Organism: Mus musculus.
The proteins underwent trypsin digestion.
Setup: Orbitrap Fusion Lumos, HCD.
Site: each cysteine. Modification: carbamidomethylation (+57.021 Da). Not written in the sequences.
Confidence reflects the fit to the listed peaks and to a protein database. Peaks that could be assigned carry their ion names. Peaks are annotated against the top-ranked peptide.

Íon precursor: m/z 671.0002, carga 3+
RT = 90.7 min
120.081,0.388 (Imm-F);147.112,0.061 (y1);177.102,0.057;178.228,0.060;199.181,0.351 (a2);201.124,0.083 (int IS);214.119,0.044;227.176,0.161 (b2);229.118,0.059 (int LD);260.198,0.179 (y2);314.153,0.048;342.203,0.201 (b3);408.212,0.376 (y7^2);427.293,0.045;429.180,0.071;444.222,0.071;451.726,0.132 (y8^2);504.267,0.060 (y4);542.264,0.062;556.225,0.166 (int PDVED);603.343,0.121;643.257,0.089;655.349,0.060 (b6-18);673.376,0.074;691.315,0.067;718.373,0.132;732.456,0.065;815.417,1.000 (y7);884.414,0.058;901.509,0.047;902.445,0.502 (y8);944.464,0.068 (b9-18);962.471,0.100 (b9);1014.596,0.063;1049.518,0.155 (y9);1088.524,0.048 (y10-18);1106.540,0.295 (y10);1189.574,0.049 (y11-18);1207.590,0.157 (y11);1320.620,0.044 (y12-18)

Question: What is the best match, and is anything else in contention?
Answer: ILDISMMTGFSPDVEDLK 0.99

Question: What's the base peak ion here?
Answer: mz=815.417; ion=y7; description=the last 7 residues (PDVEDLK), charge 1+

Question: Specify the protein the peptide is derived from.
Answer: Complement C3 (C3, Q2UVX4, Bos taurus), residues 1401 to 1418.

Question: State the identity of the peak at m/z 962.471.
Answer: m/z 962.471, ion b9, the first 9 residues (ILDISMMTG), charge 1+.

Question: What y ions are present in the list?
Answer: y1, y2, y4, y7, y8, y9, y10 and y11.